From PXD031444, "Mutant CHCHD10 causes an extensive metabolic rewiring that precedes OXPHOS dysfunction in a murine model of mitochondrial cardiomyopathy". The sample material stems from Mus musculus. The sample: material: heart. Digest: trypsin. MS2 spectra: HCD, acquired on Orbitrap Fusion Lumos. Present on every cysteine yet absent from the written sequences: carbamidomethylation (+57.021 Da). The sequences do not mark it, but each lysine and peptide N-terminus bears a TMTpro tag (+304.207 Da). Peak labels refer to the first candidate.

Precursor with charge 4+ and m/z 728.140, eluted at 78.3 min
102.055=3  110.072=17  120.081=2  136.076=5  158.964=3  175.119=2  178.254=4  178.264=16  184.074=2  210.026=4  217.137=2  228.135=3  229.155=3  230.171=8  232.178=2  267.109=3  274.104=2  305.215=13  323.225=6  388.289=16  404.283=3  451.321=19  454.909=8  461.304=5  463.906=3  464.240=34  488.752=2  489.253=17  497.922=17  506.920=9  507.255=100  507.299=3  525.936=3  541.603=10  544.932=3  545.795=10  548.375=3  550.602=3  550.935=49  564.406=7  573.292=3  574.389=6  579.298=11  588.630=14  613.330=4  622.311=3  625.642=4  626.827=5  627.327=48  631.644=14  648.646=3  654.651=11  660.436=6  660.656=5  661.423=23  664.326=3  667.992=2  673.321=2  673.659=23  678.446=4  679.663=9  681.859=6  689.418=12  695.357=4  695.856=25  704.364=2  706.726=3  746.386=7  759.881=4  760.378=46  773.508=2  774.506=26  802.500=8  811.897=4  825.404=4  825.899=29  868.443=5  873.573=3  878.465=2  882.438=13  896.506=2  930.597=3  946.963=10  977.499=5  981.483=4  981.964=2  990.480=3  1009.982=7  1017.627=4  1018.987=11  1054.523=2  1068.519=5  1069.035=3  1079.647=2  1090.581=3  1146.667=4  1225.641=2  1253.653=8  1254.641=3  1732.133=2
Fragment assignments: y1 = 451.321, y2 = 564.406, y3 = 661.423, y4 = 774.506, y5 = 873.573, y6 = 930.597, y7 = 1017.627, y8 = 1146.667, y19(4+) = 626.827, b6 = 977.499, b6(2+) = 489.253, b7 = 1090.581, b7(2+) = 545.795, b8 = 1253.653, b8(2+) = 627.327, b9(2+) = 695.856, b9(3+) = 464.240, b10(2+) = 760.378, b10(3+) = 507.255, b11(2+) = 825.899, b11(3+) = 550.935, b12(2+) = 882.438, b12(3+) = 588.630, b13(2+) = 946.963, b13(3+) = 631.644, b14(2+) = 990.480, b14(3+) = 660.656, b15(2+) = 1018.987, b15(3+) = 679.663, b16(2+) = 1068.519, b14-17(2+) = 981.964, b15-18(2+) = 1009.982, internal-HE = 267.109, internal-ESG = 274.104, imm. E = 102.055, imm. H = 110.072, imm. Y = 136.076, intact tag = 305.215
Sequence: TREGNDLYHEMIESGVIN[Ammonia-loss]LK [0.70]
Neutral mass: 2908.531 Da